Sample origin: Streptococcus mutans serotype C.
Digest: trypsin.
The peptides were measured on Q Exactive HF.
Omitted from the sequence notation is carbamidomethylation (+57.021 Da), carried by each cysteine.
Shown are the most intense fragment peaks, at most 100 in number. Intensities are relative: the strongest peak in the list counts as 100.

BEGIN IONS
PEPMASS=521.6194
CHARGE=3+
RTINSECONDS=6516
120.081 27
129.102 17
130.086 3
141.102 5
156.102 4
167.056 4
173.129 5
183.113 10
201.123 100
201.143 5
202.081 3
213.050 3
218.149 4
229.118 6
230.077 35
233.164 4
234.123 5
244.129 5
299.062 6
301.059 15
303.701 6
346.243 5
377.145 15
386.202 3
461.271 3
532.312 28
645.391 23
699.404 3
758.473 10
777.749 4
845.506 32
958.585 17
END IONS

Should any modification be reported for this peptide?
Modifications to report: none.

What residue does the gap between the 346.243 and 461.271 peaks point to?
The step is 115.028; aspartate (D) has residue mass 115.027 and matches it.

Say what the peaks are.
{"a2": 201.12, "internal DN": 230.08, "y8": 845.51, "y5": 532.31, "immonium F": 120.08, "y6": 645.39, "y1-H2O": 129.10, "y9": 958.59, "internal DNF": 377.15, "y7": 758.47, "b2": 229.12, "internal DK": 244.13, "y3": 346.24, "y2": 218.15, "internal ADKA": 386.20, "internal DN-CO": 202.08, "y4": 461.27, "y1-NH3": 130.09}

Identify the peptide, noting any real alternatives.
DLDNFLSIIADKAK
Match confidence: 0.99

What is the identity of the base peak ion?
You are looking at a2 at m/z 201.123, which corresponds to the first 2 residues (DL), charge 1+, minus CO.

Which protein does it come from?
Adenylosuccinate lyase (purB, P72478), residues 116 to 129.